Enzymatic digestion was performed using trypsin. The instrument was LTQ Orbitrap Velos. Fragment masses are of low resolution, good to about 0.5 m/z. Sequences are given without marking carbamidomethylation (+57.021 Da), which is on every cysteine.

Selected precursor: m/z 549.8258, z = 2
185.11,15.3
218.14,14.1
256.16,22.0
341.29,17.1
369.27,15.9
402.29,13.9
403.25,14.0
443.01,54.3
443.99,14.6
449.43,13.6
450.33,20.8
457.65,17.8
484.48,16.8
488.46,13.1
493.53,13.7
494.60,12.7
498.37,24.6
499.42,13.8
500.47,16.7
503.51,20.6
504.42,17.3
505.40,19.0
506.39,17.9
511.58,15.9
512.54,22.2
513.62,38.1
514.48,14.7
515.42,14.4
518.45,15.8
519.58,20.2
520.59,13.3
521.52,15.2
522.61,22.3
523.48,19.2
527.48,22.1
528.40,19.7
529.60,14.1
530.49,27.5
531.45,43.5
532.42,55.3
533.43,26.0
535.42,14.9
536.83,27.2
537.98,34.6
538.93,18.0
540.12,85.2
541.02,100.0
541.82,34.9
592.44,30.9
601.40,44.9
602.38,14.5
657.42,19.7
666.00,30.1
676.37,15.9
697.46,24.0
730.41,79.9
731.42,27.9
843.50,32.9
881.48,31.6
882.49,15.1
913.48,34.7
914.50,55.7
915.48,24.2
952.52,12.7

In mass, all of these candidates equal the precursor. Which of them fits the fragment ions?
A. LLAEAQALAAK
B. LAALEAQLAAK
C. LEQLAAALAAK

B (LAALEAQLAAK). b and y ions matched: 8 for A, 16 for B and 7 for C.

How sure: near certain
Assignments: 185.11 [b2], 218.14 [y2], 256.16 [b3], 341.29 [a4], 369.27 [b4], 402.29 [y4], 493.53 [y10 2+], 498.37 [b5], 530.49 [y5], 541.02 [p-H2O 2+], 601.40 [y6], 602.38 [y6 isotope], 697.46 [b7], 730.41 [y7], 731.42 [y7 isotope], 843.50 [y8], 881.48 [b9], 882.49 [b9 isotope], 914.50 [y9], 915.48 [y9 isotope], 952.52 [b10]